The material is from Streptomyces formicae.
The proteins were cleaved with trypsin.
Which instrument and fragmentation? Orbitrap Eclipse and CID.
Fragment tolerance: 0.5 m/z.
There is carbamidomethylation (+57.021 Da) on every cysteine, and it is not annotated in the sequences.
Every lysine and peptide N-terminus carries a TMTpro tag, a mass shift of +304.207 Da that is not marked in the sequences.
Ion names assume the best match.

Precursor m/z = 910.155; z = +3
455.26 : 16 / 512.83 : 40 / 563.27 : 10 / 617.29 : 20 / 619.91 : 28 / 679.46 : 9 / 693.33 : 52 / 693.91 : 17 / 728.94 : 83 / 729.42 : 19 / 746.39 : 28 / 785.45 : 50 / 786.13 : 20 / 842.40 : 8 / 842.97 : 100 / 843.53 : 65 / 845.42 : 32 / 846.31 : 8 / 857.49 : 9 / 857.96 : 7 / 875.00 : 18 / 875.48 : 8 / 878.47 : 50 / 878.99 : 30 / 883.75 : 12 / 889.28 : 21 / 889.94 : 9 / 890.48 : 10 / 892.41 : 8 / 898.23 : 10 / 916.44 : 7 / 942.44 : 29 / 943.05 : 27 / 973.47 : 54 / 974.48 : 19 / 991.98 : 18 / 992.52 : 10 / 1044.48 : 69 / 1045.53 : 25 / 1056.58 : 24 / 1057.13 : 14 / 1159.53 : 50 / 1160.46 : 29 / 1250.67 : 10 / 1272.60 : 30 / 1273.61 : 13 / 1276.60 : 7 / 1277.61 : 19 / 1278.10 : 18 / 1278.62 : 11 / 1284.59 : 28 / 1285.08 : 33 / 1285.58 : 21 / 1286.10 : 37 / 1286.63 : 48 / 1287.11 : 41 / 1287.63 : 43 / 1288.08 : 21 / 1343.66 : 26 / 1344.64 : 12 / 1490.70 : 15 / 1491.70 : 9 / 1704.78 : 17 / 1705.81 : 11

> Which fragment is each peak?
- y5+, 617.29
- y6+, 746.39
- y7+, 845.42
- y8+, 916.44
- y9+, 973.47
- y10+, 1044.48
- y11+, 1159.53
- y12+, 1272.60
- y13+, 1343.66
- y14+, 1490.70
- y16+, 1704.78
- b3++, 455.26
- b4++, 512.83
- b6++, 619.91
- b7++, 693.33
- b8++, 728.94
- b9++, 785.45
- b10++, 842.97
- b11++, 878.47
- b13++, 942.44
- b14++, 991.98
- b15++, 1056.58
- b19++, 1277.61
- b3-NH3+, 892.41
- b12-H2O++, 898.23
- b5++ or y16-H2O+++, 563.27
- y7+ M+1, 846.31
- y9+ M+1, 974.48
- y10+ M+1, 1045.53
- y11+ M+1, 1160.46
- y12+ M+1, 1273.61
- y13+ M+1, 1344.64
- y14+ M+1, 1491.70
- y16+ M+1, 1705.81

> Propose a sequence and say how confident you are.
GKDDTLFALDAGAVEFGTHR (very high)

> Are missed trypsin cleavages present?
Yes, 1; the enzyme did not cut after K2.